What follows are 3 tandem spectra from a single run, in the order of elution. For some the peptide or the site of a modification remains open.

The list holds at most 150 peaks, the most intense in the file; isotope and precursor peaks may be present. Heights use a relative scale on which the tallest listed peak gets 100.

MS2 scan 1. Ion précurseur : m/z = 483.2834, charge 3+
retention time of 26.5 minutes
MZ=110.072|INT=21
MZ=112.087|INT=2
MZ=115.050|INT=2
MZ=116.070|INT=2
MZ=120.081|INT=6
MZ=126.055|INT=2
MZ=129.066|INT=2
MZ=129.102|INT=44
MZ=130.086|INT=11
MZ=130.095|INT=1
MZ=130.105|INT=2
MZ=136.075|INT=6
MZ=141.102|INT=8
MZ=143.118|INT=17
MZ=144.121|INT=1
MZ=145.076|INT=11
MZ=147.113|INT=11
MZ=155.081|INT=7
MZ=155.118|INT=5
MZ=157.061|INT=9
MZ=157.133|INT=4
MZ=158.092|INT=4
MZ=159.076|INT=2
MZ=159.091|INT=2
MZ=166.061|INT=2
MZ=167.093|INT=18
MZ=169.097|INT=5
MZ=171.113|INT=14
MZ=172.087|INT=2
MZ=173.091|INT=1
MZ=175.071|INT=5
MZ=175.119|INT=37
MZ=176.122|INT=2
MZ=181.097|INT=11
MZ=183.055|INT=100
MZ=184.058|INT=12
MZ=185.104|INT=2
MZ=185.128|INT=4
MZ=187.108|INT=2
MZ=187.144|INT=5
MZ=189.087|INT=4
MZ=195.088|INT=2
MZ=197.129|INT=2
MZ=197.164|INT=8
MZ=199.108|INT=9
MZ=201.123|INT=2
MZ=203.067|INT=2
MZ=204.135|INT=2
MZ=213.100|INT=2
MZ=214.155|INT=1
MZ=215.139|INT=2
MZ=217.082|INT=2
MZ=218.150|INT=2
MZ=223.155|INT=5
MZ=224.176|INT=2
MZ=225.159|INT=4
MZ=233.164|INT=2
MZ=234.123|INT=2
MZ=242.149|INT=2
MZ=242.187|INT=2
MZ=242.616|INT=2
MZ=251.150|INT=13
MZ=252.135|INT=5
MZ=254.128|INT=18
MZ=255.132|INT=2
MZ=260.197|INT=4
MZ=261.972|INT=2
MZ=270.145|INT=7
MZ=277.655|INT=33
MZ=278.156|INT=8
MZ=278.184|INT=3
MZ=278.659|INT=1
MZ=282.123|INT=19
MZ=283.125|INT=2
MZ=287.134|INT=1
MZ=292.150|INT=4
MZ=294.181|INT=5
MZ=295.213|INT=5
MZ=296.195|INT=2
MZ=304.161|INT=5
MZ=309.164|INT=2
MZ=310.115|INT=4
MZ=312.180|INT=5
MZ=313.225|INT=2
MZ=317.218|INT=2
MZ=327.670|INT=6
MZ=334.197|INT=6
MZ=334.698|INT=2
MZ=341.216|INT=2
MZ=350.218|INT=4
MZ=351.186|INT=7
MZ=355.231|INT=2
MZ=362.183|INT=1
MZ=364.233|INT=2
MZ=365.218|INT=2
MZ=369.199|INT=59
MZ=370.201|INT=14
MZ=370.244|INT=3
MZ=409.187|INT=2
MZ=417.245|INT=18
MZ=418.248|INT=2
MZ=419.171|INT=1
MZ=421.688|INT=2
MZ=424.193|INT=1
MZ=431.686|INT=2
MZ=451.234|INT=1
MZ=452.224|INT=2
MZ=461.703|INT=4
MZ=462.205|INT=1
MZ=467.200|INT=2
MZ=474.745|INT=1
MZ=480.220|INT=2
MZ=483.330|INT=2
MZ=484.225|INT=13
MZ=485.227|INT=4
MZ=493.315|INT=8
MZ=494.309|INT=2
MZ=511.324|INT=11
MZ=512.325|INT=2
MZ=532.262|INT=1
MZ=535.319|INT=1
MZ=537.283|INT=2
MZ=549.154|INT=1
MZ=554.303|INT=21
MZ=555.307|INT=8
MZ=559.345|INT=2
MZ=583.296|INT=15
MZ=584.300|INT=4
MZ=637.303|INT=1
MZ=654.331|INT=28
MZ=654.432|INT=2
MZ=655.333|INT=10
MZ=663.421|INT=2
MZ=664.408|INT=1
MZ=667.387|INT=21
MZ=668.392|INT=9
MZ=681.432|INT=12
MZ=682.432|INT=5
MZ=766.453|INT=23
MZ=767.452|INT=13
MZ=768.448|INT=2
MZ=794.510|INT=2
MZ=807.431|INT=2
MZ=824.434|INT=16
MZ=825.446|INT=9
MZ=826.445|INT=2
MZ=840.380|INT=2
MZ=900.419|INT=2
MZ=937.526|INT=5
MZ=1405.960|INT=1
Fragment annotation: 175.119 y1+ +R | 369.199 y2+ +H[Carbamidomethyl] | 185.104 y2++ | 242.616 y3++ +D | 583.296 y4+ +V | 292.150 y4++ | 654.331 y5+ +A | 327.670 y5++ | 824.434 y7+ +GI | 937.526 y8+ +I | 242.187 b2+ +KL | 313.225 b3+ +A | 511.324 b5+ +PT | 681.432 b7+ +IG | 341.216 b7++ | 794.510 b8+ +I | 158.092 y1-NH3+ | 351.186 y2-H2O+ | 467.200 y3-NH3+ | 637.303 y5-NH3+ | 224.176 b2-H2O+ | 225.159 b2-NH3+ | 295.213 b3-H2O+ | 296.195 b3-NH3+ | 197.129 b4-NH3++ | 493.315 b5-H2O+ | 663.421 b7-H2O+ | 664.408 b7-NH3+ | 483.330 a5+ | 242.149 GIA internal | 252.135 APT-H2O internal | 270.145 APT internal | 355.231 IGIA internal | 480.220 AVDH[Carbamidomethyl] internal | 110.072 imm(H) | 112.087 imm(R-NH3) | 176.122 y1+ M+1 | 370.201 y2+ M+1 | 512.325 b5+ M+1 | 584.300 y4+ M+1 | 655.333 y5+ M+1 | 682.432 b7+ M+1
Possible peptides:
1. KLAPTIGIAVDH[Carbamidomethyl]R: 90%
Calculated mass: 1446.8307 Da | Intensity explained: 31% | Bond coverage: 10 of 12

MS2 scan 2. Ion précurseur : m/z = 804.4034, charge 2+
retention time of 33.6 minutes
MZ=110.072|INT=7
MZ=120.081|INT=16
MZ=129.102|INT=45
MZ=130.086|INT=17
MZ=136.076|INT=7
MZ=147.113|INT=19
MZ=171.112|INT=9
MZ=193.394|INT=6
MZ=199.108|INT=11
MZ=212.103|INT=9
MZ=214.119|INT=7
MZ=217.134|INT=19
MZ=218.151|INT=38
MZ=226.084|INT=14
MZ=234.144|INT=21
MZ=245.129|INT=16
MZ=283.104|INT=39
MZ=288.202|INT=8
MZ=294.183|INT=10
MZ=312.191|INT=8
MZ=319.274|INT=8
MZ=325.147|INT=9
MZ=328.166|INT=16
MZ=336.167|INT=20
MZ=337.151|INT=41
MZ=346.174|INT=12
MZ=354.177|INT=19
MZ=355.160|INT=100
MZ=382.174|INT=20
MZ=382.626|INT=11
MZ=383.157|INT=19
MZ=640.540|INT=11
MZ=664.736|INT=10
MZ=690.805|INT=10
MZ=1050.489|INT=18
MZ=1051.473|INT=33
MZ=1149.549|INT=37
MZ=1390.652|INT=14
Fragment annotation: 147.113 y1+ +K | 218.151 y2+ +A | 1050.489 y9+ | 1149.549 y10+ +V | 245.129 b2+ +FP | 346.174 b3+ +T | 1390.652 b12+ | 129.102 y1-H2O+ | 130.086 y1-NH3+ | 328.166 b3-H2O+ | 217.134 a2+ | 294.183 PTL-H2O internal | 312.191 PTL internal | 110.072 imm(H) | 120.081 imm(F)
Possible peptides:
1. FPTLVSHQESLEAK + a sodium ion in place of a proton (+21.982 Da) (site open): 40%

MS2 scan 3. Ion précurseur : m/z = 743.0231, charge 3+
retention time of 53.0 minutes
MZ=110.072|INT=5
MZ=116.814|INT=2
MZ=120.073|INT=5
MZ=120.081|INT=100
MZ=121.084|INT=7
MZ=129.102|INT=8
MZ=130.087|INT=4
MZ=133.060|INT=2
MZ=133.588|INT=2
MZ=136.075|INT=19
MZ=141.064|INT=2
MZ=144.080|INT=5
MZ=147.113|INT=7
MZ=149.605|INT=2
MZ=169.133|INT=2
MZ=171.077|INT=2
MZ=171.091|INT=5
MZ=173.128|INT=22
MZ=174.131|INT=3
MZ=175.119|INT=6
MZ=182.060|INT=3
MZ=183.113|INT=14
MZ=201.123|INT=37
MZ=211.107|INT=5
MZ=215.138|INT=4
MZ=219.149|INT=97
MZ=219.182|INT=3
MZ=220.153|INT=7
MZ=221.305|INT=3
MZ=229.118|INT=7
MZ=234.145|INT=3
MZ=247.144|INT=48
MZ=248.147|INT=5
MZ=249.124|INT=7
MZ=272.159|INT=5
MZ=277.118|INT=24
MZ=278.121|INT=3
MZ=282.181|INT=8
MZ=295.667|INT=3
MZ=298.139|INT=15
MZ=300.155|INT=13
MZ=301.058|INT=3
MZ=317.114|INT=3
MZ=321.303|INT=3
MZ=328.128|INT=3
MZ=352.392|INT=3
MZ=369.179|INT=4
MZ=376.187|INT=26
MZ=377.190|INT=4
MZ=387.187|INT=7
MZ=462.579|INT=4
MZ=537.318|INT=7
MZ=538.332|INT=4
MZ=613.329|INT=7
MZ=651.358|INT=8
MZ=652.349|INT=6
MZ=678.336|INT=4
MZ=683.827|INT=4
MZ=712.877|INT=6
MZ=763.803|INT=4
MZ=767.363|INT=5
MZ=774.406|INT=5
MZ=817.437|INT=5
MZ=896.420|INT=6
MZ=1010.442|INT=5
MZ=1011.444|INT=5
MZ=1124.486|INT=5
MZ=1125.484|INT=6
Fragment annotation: 147.113 y1+ +K | 537.318 y4+ +AYR | 652.349 y5+ +N[Deamidated] | 767.363 y6+ +D | 896.420 y7+ +E | 1125.484 y9+ +ND | 683.827 y11++ +LQ | 247.144 b2+ +VF | 376.187 b3+ +E | 129.102 y1-H2O+ | 130.087 y1-NH3+ | 219.149 a2+ | 173.128 SL-CO internal | 183.113 SL-H2O internal | 201.123 SL internal | 211.107 EV-H2O internal | 229.118 EV internal | 249.124 FE-CO internal | 272.159 SLA internal | 277.118 FE internal | 300.155 LAD internal | 387.187 SLAD internal | 120.081 imm(F) | 136.075 imm(Y) | 121.084 imm(F) M+1 | 174.131 SL-CO internal M+1 | 220.153 a2+ M+1 | 248.147 b2+ M+1 | 278.121 FE internal M+1 | 377.190 b3+ M+1
Possible peptides:
1. VFEVSLADLQNDEDN[Deamidated]AYRK: 85%
2. VFEVSLADLQN[Deamidated]DEDNAYRK: 5%
Calculated mass: 2226.0441 Da | Intensity explained: 75% | Bond coverage: 9 of 18

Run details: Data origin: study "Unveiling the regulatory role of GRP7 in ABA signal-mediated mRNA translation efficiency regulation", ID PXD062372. Organism of origin: Arabidopsis thaliana. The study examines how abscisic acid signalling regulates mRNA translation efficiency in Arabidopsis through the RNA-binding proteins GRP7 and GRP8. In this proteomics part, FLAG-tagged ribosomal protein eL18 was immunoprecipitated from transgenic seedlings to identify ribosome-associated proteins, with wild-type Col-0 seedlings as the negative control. Anti-FLAG immunoprecipitation from three-day-old seedlings; elution in SDS buffer, Coomassie gel, in-gel DTT reduction, iodoacetamide alkylation, trypsin digestion, acetonitrile peptide extraction; nanoLC-MS/MS on Q Exactive. Conditions of this sample: material: seedlings, 3 days old; strain: Col-0; genotype: pACTIN2::FLAG-eL18y transgenic; extract: anti-FLAG immunoprecipitate; method: in-gel digest, nanoLC-MS/MS Q Exactive. Peptides were generated by digestion with trypsin. MS/MS fragmentation: HCD.